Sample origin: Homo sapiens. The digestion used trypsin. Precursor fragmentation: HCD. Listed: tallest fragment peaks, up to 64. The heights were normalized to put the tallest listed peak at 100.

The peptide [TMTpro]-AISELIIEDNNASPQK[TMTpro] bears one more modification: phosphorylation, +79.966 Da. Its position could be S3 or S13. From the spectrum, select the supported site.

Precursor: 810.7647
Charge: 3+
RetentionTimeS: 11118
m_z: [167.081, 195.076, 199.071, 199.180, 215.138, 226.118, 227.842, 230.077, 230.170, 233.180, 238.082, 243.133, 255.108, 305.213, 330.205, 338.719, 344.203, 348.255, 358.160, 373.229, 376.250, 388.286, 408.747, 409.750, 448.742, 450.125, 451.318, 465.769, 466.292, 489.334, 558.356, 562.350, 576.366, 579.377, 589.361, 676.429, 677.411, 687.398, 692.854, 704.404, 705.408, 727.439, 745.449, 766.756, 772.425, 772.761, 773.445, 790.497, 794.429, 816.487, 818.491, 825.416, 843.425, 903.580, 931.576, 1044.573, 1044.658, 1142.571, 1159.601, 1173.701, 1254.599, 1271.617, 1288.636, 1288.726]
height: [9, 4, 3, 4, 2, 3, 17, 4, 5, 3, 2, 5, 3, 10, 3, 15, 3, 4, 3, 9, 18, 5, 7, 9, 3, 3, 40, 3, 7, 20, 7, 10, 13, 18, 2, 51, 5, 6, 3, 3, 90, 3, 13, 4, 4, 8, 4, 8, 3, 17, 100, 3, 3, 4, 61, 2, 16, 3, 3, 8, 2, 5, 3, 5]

With the modification on S13 there is a fit to b4 at 705.408, b5 at 818.491 and b6 at 931.576; with it on S3 there is not. Result: site S13, [TMTpro]-AISELIIEDNNAS[Phospho]PQK[TMTpro].

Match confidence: confident
Fragment assignments:
- EL-CO internal, 215.138
- PQ internal, 226.118
- DN internal, 230.077
- EL internal, 243.133
- cleaved tag, 305.213
- y3-NH3++, 330.205
- y3++, 338.719
- a1, 348.255
- IED internal, 358.160
- y4-H3PO4++, 373.229
- b1, 376.250
- y5-H3PO4++, 408.747
- y1, 451.318
- y6-H3PO4++, 465.769
- b2, 489.334
- b3-H2O, 558.356
- y2-NH3, 562.350
- b3, 576.366
- y2, 579.377
- y3, 676.429
- a4, 677.411
- b4-H2O, 687.398
- b4, 705.408
- y4-H3PO4, 745.449
- a5, 790.497
- y5-H3PO4, 816.487
- b5, 818.491
- y4-H2O, 825.416
- y4, 843.425
- a6, 903.580
- b6, 931.576
- y7-H3PO4, 1044.573
- b7, 1044.658
- y8-H3PO4, 1159.601
- b8, 1173.701
- y9-H3PO4, 1288.636
- b9, 1288.726